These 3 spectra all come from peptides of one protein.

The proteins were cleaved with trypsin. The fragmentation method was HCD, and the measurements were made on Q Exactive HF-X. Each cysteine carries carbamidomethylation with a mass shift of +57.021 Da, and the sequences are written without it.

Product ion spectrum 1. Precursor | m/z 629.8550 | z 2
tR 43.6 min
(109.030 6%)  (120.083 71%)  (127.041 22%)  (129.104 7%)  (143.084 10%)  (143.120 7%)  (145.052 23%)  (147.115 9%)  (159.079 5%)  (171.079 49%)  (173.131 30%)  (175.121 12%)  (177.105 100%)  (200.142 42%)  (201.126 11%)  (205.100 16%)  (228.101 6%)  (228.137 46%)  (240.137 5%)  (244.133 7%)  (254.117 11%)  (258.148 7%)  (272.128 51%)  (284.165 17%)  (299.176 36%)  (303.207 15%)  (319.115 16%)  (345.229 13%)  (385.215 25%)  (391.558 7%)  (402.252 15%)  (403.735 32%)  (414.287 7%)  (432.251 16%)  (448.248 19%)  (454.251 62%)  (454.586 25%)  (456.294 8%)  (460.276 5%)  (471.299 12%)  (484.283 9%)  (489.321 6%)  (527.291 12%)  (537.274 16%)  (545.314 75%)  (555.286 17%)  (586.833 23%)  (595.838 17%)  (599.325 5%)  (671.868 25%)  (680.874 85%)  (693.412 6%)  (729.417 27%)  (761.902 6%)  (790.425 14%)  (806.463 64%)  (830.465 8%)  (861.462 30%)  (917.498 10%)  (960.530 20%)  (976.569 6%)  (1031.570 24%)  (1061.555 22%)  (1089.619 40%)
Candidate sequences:
1. NLAVASTMGPGLK, near certain, 99%
Fragment ions: y1-H2O at 129.104, y1 at 147.115, a2 at 200.142, b2 at 228.137, b3 at 299.176, y5 at 471.299, y8 at 790.425, y9 at 861.462, y10 at 960.530, y11 at 1031.570

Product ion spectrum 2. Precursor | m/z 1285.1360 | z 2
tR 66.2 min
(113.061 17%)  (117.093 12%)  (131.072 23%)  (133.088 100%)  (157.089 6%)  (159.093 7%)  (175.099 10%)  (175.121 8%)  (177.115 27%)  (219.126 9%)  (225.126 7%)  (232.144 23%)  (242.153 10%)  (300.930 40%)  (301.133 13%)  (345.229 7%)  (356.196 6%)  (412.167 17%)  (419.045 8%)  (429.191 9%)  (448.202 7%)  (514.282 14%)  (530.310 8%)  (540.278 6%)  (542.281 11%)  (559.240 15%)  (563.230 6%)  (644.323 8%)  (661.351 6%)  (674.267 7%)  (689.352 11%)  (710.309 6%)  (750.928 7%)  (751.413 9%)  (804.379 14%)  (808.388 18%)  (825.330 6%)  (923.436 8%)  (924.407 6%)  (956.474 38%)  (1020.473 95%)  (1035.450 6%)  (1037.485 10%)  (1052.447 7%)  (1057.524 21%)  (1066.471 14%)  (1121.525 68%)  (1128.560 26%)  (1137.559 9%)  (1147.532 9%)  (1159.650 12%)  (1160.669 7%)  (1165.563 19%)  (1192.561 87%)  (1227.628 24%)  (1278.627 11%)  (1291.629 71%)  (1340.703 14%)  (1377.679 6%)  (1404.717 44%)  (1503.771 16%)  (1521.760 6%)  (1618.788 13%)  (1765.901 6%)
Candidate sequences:
1. IQGGWFDFDVIVATPDM[Oxidation]MGQIGR, very likely, 95%
Fragment ions: W immonium at 159.093, y1 at 175.121, b2-NH3 at 225.126, y2 at 232.144, b2 at 242.153, int GGW at 301.133, y3 at 345.229, b4 at 356.196, int QGGW at 429.191, int GGWF at 448.202, a5 at 514.282, y5 at 530.310, b5 at 542.281, y6-NH3 at 644.323, y6 at 661.351, b6 at 689.352, b7 at 804.379, y7 at 808.388, y9-CH4SO at 956.474, y9 at 1020.473, y10-CH4SO at 1057.524, b9 at 1066.471, y10 at 1121.525, y11-CH4SO at 1128.560, b10-H2O at 1147.532, b10 at 1165.563, y11 at 1192.561, y12-CH4SO at 1227.628, b11 at 1278.627, y12 at 1291.629, b12 at 1377.679, y13 at 1404.717, y14 at 1503.771, y15 at 1618.788, y16 at 1765.901

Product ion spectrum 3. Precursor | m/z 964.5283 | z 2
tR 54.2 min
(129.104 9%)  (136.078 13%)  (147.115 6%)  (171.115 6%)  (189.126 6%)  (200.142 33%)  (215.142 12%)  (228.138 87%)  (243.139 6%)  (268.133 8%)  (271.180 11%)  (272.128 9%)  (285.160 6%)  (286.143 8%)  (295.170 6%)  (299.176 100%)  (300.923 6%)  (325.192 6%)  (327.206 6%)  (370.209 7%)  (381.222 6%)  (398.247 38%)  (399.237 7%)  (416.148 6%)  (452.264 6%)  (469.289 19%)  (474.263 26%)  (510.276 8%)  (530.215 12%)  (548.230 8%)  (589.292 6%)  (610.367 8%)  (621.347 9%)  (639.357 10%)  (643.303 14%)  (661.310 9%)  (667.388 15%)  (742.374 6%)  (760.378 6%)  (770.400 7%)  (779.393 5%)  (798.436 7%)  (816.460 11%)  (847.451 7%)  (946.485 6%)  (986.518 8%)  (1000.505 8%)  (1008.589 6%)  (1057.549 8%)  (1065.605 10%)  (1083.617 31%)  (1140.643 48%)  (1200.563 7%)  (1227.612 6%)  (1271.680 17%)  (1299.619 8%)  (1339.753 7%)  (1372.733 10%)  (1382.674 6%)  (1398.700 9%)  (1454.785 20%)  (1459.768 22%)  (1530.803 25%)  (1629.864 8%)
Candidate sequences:
1. NLAVASTMGPGLKVDPSTLG, near certain, 99%
Fragment ions: y2-H2O at 171.115, y2 at 189.126, a2 at 200.142, int TL at 215.142, b2 at 228.138, int PST-H2O at 268.133, a3 at 271.180, int PST at 286.143, b3 at 299.176, int GPGL at 325.192, b4-NH3 at 381.222, b4 at 398.247, b5 at 469.289, y5 at 474.263, y6 at 589.292, int PGLKVD at 610.367, b7-H2O at 639.357, b8-H2O at 770.400, y8 at 816.460, y11-H2O at 1065.605, y11 at 1083.617, y12 at 1140.643, y13 at 1271.680, b14 at 1339.753, y14 at 1372.733, b15 at 1454.785, y15 at 1459.768, y16 at 1530.803, y17 at 1629.864

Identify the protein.
Large ribosomal subunit protein uL1 (rplA, A0A1D2KCY2, Brochothrix thermosphacta).

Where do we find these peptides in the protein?
IQGGWFDFDVIVATPDMMGQIGR (104-126), NLAVASTMGPGLK (211-223), NLAVASTMGPGLKVDPSTLG (211-230).

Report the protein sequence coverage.
They cover 43 of 230 residues (19%).